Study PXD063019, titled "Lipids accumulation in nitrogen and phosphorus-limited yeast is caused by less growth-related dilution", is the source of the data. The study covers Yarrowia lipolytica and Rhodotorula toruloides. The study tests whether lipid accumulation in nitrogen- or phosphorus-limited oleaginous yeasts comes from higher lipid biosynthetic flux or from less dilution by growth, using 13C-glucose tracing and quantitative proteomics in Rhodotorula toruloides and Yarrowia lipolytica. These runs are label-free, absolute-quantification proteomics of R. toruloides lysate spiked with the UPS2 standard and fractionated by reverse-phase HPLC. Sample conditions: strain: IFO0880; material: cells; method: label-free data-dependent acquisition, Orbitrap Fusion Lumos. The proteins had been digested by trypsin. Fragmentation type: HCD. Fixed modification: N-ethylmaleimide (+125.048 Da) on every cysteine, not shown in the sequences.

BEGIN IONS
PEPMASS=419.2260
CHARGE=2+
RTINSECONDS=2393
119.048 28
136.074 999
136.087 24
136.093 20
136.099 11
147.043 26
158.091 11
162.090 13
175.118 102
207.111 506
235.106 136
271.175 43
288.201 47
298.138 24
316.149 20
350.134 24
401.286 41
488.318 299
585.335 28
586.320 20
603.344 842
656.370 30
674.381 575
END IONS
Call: YADSLLR 0.99
Mods: none
Chemical formula: C37H60N10O12
Monoisotopic mass: 836.4392 Da
Precursor mass error: -2.1 ppm
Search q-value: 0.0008
Residues the ladder does not order: none
Fragment ions: 136.07 -> immonium Y, 158.09 -> y1-NH3, 175.12 -> y1, 207.11 -> a2, 235.11 -> b2, 271.18 -> y2-NH3, 288.20 -> y2, 298.14 -> internal DSL-H2O, 316.15 -> internal DSL, 350.13 -> b3, 401.29 -> y3, 488.32 -> y4, 585.34 -> y5-H2O, 586.32 -> y5-NH3, 603.34 -> y5, 656.37 -> y6-H2O, 674.38 -> y6